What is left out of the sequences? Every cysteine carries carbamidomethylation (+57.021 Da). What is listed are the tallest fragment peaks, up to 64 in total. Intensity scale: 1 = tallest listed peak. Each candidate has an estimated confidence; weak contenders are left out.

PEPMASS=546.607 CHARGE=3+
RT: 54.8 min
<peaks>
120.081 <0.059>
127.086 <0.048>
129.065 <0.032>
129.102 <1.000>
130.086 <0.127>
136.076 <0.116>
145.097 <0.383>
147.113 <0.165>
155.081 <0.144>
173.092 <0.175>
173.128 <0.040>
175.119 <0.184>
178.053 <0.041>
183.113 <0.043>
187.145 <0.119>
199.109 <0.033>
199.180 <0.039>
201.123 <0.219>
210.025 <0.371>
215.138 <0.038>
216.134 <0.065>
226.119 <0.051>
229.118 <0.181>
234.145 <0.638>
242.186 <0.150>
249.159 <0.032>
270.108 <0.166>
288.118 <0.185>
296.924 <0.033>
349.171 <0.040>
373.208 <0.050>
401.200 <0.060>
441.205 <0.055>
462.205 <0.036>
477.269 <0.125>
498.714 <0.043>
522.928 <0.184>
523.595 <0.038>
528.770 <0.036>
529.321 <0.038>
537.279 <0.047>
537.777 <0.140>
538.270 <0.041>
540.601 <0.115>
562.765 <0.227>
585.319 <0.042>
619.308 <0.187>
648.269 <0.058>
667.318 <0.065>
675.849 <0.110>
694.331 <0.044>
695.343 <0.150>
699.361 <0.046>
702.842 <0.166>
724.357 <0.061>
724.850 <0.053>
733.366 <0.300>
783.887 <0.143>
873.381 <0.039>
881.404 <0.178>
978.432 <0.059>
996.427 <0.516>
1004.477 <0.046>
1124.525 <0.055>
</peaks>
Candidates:
1) ATDILKN(deam)GESMKDSK [0.99]
Molecular formula: C67H116N18O27S; Calculated monoisotopic mass: 1636.7978 Da; Bond coverage: 12 of 14; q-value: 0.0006; From protein: Eukaryotic translation initiation factor 3 subunit E (eIF3e, O77410); Stretches of unproven order: G8-E9, S10-M11
Ion assignments:
m/z 129.102: y1-H2O
m/z 234.145: y2
m/z 996.427: y9
m/z 145.097: a2
m/z 733.366: y13^2
m/z 562.765: y10^2
m/z 201.123: DI-CO internal
m/z 619.308: y11^2
m/z 288.118: b3
m/z 522.928: y14^3
m/z 229.118: DI internal
m/z 881.404: y8
m/z 173.092: b2
m/z 270.108: b3-H2O
m/z 702.842: b13^2
m/z 147.113: y1
m/z 242.186: LK internal
m/z 695.343: y6
m/z 155.081: b2-H2O
m/z 783.887: y14^2
m/z 130.086: y1-NH3
m/z 477.269: y4
m/z 540.601: parent-H2O^3
m/z 675.849: y12^2
m/z 216.134: y2-H2O
m/z 724.357: y13-H2O^2
m/z 401.200: b4
m/z 1124.525: y10
m/z 441.205: y8^2
m/z 724.850: y13-NH3^2
m/z 373.208: a4
m/z 694.331: b13-NH3^2
m/z 498.714: y9^2
m/z 349.171: y3

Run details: Species of origin: Drosophila melanogaster. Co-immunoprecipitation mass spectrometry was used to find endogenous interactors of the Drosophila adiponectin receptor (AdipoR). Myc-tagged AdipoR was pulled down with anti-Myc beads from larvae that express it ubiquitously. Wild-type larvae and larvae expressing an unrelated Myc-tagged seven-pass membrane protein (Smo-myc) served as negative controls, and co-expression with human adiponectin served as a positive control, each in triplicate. The protease here was trypsin. MS/MS acquired on Q Exactive.